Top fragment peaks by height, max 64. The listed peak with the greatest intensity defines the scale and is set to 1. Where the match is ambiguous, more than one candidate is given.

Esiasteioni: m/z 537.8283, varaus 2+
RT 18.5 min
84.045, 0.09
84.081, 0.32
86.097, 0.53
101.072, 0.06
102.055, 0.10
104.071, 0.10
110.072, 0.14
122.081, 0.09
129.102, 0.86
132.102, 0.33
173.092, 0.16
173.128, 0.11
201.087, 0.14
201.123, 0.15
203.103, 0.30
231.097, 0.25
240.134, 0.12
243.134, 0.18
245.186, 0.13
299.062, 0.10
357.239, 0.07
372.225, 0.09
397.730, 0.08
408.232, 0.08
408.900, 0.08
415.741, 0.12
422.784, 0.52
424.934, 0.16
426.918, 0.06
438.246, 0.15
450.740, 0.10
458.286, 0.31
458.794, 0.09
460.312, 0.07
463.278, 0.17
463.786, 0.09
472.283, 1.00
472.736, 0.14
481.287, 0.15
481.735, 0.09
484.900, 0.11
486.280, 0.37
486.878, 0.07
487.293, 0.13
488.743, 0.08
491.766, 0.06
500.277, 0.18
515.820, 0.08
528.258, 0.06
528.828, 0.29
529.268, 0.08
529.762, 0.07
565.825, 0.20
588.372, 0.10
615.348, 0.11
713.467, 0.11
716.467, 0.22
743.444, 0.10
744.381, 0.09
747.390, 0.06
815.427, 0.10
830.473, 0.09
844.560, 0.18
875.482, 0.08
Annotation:
m/z 132.102: y1
m/z 245.186: y2
m/z 460.312: y4
m/z 588.372: y5
m/z 716.467: y6
m/z 844.560: y7
m/z 422.784: y7^2+
m/z 231.097: b2
m/z 487.293: b4
m/z 615.348: b5
m/z 743.444: b6
m/z 372.225: b6^2+
m/z 830.473: b7
m/z 415.741: b7^2+
m/z 472.283: b8^2+
m/z 463.278: b8-18^2+
m/z 203.103: a2
m/z 528.828: precursor-18^2+
m/z 173.128: internal SI-28
m/z 201.123: internal SI
m/z 84.045: immonium E-18
m/z 84.081: immonium K-17
m/z 86.097: immonium L/I
m/z 101.072: immonium Q
m/z 102.055: immonium E
Best candidate: TEKKQKSIL
Match probability: 99%
PTMs: none; Molecular formula: C47H87N13O15; Theoretical neutral mass: 1073.6445 Da; Protein match: Proteasome subunit alpha type-2 (PSMA2, P25787); Residues: 48-56; Taxon: Homo sapiens; Precursor neutral mass: 1073.642 Da; Order not shown by the fragments: T1-E2

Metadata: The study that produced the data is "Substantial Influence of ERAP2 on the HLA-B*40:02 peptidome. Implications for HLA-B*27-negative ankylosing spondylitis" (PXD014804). This sample is of Homo sapiens origin. Experimental condition: strain: HMy2.C1R transfected with HLA-B*40:02; material: B lymphoblastoid cells; extract: HLA class I-bound peptides (W6/32 immunoaffinity, acid elution). The spectra come from peptides that were not subjected to protease digestion. Tandem mass spectra were obtained on Q Exactive by means of HCD fragmentation.